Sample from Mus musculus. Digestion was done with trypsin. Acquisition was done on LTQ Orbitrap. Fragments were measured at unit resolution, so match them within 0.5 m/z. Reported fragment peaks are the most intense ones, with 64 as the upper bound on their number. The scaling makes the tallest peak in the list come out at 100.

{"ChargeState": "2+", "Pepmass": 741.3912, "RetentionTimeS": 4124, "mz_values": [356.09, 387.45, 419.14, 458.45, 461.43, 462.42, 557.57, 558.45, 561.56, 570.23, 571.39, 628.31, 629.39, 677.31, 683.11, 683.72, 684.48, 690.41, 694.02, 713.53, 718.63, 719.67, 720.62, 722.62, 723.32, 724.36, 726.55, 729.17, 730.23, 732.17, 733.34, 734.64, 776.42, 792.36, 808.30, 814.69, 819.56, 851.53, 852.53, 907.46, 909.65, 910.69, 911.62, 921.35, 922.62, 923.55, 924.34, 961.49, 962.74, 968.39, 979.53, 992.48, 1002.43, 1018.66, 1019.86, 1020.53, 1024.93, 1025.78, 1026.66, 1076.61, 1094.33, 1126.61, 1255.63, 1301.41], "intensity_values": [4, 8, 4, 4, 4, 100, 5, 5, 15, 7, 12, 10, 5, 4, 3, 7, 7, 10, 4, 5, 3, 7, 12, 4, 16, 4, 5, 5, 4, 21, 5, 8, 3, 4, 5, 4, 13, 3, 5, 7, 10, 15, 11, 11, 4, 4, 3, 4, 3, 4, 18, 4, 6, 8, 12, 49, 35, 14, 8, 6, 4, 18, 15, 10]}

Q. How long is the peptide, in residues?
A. 12 residues in total.

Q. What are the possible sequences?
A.
1) LIEFC(+57.02)EEVPALR(+6.02) | very strong, 99%

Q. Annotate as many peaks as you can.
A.
356.09  b3
462.42  y4
561.56  y5
628.31  y10(2+)
690.41  y6
732.17  p-H2O(2+)
792.36  b6
819.56  y7
921.35  b7
961.49  y8-H2O
979.53  y8
992.48  a8
1002.43  b8-H2O
1020.53  b8
1126.61  y9
1255.63  y10

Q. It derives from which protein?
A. Interferon-activable protein 211 (Ifi211, P0DOV1), residues 65 to 76.